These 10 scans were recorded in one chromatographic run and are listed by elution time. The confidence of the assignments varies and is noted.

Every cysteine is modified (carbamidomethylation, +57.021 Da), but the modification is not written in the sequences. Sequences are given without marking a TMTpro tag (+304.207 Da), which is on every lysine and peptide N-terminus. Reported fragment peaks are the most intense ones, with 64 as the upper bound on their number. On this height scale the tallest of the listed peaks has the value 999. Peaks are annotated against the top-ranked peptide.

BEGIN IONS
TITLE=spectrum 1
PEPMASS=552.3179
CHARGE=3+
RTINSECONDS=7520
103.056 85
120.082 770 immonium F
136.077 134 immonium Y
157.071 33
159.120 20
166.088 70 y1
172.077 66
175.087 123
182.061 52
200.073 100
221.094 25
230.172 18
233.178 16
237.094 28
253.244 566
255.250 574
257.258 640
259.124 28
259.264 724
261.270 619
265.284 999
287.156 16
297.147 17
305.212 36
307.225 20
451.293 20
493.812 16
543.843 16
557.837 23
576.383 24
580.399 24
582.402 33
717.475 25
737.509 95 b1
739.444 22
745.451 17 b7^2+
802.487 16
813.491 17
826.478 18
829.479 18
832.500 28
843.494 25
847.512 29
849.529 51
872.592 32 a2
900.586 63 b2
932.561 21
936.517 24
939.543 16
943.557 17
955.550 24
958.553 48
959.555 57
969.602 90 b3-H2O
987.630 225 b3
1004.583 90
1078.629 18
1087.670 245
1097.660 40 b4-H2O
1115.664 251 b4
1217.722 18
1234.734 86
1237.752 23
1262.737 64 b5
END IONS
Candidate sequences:
1. KYSQFINF	60%
2. something unlisted	40%

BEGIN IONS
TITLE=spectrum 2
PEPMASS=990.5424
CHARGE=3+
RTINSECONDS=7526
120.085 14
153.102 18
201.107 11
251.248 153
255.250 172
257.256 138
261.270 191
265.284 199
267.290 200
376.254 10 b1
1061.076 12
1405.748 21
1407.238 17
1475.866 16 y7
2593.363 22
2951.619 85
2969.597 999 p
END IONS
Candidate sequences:
1. APMFVMGVNQDKYDNSLK	60%
2. something unlisted	40%

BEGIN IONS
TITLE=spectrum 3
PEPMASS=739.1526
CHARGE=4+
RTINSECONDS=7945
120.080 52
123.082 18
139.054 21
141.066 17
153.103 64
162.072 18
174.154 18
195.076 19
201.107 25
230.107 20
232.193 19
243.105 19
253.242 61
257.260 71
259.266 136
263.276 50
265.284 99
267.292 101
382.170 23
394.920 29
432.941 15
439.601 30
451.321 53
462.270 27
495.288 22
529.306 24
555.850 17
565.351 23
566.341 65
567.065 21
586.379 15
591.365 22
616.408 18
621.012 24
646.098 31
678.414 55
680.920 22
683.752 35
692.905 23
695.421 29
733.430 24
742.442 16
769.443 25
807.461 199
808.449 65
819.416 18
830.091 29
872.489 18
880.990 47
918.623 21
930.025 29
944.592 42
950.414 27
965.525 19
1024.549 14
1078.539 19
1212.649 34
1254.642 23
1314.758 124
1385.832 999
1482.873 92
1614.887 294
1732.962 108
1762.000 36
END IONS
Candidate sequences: unidentified

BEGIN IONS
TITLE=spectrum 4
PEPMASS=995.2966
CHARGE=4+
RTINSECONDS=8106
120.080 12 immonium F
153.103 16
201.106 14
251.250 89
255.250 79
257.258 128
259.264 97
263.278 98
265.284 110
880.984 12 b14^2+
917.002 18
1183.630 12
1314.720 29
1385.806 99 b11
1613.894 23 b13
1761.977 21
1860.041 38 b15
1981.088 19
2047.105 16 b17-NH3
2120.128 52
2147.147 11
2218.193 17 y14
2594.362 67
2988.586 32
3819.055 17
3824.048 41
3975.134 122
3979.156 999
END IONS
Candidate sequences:
1. RVIISAPSADAPMFVM(+15.99)GVN(-17.03)QDKYDNSLK	10%
2. RVIISAPSADAPMFVM(+15.99)GVNQDKYDN(-17.03)SLK	10%
3. RVIISAPSADAPMFVM(+15.99)GVNQ(-17.03)DKYDNSLK	5%
4. something unlisted	75%

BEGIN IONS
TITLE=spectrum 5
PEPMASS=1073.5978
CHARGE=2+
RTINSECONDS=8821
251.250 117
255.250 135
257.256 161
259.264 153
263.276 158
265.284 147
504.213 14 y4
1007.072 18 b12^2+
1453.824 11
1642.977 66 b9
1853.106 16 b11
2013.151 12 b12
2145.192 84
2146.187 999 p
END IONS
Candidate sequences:
1. YLVSLGCIKPLCD	90%
Calculated mass: 2145.1823 Da; Bonds covered: 3 of 12; Protein match: Importin subunit alpha-7 isoform X1 (Kpna6, A0A9J7JFG3)

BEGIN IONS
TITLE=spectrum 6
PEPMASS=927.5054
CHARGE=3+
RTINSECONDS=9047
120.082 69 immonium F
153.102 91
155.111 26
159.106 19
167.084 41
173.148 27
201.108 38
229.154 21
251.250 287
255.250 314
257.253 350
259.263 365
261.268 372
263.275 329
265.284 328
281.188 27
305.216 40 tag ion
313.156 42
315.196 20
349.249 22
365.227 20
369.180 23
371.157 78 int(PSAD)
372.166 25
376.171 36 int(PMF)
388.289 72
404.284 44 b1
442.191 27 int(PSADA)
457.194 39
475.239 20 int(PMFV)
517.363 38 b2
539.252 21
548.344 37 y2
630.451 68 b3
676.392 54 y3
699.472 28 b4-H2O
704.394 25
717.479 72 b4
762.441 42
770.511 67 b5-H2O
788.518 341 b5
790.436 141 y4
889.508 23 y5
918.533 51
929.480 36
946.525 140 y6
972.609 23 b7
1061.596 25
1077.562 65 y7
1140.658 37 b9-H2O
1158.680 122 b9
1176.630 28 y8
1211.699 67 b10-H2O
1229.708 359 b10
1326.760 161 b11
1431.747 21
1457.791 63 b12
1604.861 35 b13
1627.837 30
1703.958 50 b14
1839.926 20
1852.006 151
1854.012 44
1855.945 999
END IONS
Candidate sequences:
1. VIISAPSADAPMFVMGVNQD(-18.01)K	90%
Calculated mass: 2779.4898 Da; Bonds covered: 17 of 20

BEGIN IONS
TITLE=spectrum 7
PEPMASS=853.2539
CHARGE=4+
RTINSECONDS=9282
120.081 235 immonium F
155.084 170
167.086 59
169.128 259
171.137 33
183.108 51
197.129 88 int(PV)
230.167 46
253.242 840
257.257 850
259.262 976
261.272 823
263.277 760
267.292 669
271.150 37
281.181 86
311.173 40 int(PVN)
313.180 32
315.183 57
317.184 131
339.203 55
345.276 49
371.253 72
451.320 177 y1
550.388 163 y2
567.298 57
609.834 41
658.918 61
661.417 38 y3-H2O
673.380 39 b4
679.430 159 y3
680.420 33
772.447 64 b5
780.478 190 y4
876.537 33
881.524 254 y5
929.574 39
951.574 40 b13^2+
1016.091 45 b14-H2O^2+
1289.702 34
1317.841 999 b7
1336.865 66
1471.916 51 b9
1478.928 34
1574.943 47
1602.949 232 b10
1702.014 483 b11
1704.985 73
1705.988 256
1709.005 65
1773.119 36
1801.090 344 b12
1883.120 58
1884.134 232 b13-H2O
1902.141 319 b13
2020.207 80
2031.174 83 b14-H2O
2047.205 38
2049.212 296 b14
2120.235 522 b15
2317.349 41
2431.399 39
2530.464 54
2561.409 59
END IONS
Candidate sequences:
1. VET(-18.01)GVLKPGMVVTFAPVNVTTEVK	65%
2. VE(-18.01)TGVLKPGMVVTFAPVNVTTEVK	25%

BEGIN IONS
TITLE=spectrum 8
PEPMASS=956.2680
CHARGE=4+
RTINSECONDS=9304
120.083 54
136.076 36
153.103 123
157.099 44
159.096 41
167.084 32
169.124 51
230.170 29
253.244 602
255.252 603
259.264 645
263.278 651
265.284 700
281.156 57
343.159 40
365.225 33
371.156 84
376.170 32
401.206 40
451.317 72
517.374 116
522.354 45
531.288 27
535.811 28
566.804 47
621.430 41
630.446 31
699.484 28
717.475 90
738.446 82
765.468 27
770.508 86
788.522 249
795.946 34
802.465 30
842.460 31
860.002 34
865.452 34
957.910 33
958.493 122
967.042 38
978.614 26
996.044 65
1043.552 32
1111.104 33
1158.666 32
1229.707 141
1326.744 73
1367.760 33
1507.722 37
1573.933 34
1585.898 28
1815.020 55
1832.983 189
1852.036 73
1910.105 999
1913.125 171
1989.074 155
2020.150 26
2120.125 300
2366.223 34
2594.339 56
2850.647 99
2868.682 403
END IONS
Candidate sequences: none found

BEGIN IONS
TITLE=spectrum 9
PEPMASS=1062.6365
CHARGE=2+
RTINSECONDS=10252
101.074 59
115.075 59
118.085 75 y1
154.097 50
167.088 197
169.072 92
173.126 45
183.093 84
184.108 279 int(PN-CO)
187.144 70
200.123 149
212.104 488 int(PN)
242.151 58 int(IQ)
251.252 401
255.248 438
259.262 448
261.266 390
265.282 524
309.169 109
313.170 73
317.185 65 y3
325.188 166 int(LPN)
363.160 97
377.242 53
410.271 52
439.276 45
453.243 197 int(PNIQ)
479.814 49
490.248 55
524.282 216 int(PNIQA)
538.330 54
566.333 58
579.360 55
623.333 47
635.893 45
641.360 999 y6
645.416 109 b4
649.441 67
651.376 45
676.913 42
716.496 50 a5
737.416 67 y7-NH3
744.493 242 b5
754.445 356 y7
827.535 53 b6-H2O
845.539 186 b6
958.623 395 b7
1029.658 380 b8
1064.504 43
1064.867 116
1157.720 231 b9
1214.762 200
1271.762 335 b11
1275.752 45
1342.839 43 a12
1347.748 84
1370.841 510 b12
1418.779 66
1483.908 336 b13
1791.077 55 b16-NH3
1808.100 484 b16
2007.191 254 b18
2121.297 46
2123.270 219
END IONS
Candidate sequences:
1. LLGGVTIAQGGVLPNIQAV	99%
Calculated mass: 2123.2639 Da; Bonds covered: 11 of 18

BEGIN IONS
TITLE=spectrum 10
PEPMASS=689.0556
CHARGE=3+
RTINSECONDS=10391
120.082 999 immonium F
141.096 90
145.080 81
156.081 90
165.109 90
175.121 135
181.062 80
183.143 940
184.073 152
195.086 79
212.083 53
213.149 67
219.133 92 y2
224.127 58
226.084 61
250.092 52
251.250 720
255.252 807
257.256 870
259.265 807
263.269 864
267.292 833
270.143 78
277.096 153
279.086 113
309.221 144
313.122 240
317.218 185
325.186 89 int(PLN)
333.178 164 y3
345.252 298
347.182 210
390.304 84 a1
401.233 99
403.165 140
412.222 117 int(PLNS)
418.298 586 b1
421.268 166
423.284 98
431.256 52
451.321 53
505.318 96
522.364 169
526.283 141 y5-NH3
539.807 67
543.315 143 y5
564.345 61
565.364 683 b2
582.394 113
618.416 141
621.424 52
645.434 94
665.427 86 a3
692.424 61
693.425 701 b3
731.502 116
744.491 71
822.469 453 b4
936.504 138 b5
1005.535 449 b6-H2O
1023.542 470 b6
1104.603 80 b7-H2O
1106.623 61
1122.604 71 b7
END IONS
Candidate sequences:
1. LFQENSVLSSLPLNSL	99%
Calculated mass: 2064.1428 Da; Bonds covered: 10 of 15

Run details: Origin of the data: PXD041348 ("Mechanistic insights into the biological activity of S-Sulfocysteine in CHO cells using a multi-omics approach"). The sample comes from Cricetulus griseus. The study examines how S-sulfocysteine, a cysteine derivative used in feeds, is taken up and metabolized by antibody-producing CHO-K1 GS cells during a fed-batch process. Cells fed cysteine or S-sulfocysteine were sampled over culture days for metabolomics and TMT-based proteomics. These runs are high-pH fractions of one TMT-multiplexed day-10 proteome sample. Protease: trypsin. Spectra from timsTOF Pro.